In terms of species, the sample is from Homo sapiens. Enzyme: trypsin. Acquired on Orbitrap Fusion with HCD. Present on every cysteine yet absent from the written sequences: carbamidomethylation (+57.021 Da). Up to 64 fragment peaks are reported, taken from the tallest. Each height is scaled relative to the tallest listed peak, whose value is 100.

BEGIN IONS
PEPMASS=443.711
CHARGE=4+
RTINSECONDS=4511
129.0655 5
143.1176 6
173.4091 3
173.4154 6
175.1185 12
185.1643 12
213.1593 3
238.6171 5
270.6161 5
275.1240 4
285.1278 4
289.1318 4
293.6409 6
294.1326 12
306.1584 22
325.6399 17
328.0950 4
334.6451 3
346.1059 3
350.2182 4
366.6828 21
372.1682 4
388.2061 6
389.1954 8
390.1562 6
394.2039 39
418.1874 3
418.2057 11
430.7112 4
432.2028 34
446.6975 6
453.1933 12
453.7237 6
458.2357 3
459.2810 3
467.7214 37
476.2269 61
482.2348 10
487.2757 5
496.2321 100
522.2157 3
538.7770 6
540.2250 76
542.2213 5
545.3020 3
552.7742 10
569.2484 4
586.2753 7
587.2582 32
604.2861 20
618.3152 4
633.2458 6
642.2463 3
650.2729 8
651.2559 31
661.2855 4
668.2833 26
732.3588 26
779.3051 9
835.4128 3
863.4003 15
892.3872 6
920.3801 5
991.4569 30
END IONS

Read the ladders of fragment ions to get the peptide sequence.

A precursor at m/z 443.711 with charge 4+ means a neutral mass of 1770.815 Da.

Starting from water plus a proton (19.018), the y series reads from the C-terminus:
y1 175.1185: +156.1007 = R
y2 306.1584: +131.0399 = M
y3 453.1933: +147.0349 = M(+15.99)
y4 540.2250: +87.0317 = S
y5 668.2833: +128.0583 = Q
From the end of the y ladder to the whole peptide (MH+): 1103.54 = an unread stretch

Reading the b ions from the N-terminus, with a proton (1.007) as the start:
b2 213.1593: +212.1520 = maybe L/I + V; order not shown
b3 350.2182: +137.0589 = H
b4 487.2757: +137.0575 = H
b5 618.3152: +131.0395 = M
b 732.3588: +114.0436 = perhaps N, or G + G
b 863.4003: +131.0415 = M
b 991.4569: +128.0566 = maybe Q, or A + G; order not shown

Joining the ladders at b 991.4569 and y 668.2833: 113.09 = L/I

Partial sequence: (212.1520 Da)HHM(114.0436 Da)M(128.0566 Da)LQSM[+15.9949]MR. Read L as L or I.

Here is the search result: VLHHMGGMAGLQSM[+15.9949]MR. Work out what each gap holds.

212.1520: VL, 212.152 by calculation
114.0436: GG, 114.043 by calculation
128.0566: AG, 128.059 by calculation
Whole peptide: calculated 1770.815 Da, measured 1770.815.

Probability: 0.98
Assigned peaks: 496.2321 -> b10++, 540.2250 -> y4, 476.2269 -> y4-CH4SO, 467.7214 -> b9++, 432.2028 -> b8++, 651.2559 -> y5-NH3, 991.4569 -> b10, 668.2833 -> y5, 732.3588 -> b7, 306.1584 -> y2, 366.6828 -> b7++, 604.2861 -> y5-CH4SO, 325.6399 -> y5-H2O++, 863.4003 -> b8, 185.1643 -> a2, 175.1185 -> y1, 453.1933 -> y3, 552.7742 -> b11++, 650.2729 -> y5-H2O, 389.1954 -> y3-CH4SO, 388.2061 -> internal LHH, 238.6171 -> y4-CH4SO++, 129.0655 -> internal AG, 270.6161 -> y4++, 487.2757 -> b4, 275.1240 -> internal HH, 569.2484 -> y11-NH3++, 618.3152 -> b5, 350.2182 -> b3, 289.1318 -> y2-NH3, 213.1593 -> b2, 522.2157 -> y4-H2O, 459.2810 -> a4, 334.6451 -> y5++